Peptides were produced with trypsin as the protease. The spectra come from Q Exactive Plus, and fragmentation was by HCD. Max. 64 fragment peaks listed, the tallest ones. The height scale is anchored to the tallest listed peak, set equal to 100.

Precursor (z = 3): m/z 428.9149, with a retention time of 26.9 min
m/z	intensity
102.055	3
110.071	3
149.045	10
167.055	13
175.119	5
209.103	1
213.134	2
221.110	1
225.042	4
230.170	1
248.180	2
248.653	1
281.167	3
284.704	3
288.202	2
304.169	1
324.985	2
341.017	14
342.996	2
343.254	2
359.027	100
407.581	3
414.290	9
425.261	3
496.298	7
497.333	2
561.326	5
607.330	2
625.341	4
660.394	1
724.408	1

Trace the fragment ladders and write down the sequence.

Neutral mass 1283.723 Da (precursor m/z 428.9149, 3+).

Beginning at water plus a proton (19.018), read the y ions from the C-terminus:
y1 175.119: +156.101 = R
y2 288.202: +113.083 = L/I
y3 425.261: +137.059 = H
y4 496.298: +71.037 = A
y5 625.341: +129.043 = E
y6 724.408: +99.067 = V
Last y ion to MH+: 560.32 = a gap, left open

b series, N-terminal residue first, counted from a proton (1.007):
b1 343.254: +342.247 = L/I with the terminal +229.16
b2 414.290: +71.036 = A
b3 561.326: +147.036 = M(+15.99)
b4 660.394: +99.068 = V

This spectrum was matched to [TMT6plex]-LAM[Oxidation]VEAHLR, which has a computed mass of 1283.722 Da. The steps do not tell L from I, so the letters chosen there are not shown by the ladders.

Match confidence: 0.99
Peak assignments: imm. E (102.055) | imm. H (110.071) | y1 (175.119) | y3++ (213.134) | whole tag (230.170) | y4++ (248.653) | y2 (288.202) | y5-H2O++ (304.169) | b1 (343.254) | precursor-CH4SO+++ (407.581) | b2 (414.290) | y3 (425.261) | y4 (496.298) | b3 (561.326) | y5-H2O (607.330) | y5 (625.341) | b4 (660.394) | y6 (724.408)